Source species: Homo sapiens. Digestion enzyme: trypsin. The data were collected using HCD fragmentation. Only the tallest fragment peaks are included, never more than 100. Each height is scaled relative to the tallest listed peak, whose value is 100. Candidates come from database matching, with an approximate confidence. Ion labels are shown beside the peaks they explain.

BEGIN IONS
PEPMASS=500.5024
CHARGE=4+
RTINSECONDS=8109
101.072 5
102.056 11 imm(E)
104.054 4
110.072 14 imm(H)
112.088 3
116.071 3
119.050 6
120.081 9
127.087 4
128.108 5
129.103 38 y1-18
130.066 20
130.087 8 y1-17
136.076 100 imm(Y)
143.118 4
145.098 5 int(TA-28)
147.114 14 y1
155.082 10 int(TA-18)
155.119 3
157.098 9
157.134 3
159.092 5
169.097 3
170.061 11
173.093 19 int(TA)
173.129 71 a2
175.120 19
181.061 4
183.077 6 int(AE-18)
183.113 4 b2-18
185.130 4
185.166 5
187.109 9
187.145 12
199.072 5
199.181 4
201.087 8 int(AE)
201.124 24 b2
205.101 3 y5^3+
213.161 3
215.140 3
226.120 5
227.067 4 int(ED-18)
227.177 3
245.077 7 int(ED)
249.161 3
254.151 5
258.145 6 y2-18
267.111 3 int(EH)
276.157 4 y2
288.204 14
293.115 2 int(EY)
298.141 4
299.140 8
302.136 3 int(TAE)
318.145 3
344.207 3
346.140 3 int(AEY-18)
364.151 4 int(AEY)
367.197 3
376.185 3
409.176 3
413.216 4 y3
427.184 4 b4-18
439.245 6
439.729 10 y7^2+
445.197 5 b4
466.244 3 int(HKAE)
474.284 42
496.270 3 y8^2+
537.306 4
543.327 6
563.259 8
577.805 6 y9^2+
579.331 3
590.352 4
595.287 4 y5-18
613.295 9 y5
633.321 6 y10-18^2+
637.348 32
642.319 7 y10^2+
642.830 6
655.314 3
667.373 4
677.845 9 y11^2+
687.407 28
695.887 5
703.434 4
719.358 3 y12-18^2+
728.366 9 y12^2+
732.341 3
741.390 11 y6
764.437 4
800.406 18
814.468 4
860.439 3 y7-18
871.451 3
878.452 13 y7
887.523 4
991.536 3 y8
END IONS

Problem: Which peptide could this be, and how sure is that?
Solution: SLEDVTAEYIHKAEHEK (0.99)

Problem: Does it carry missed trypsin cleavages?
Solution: 1 left uncut: after K12.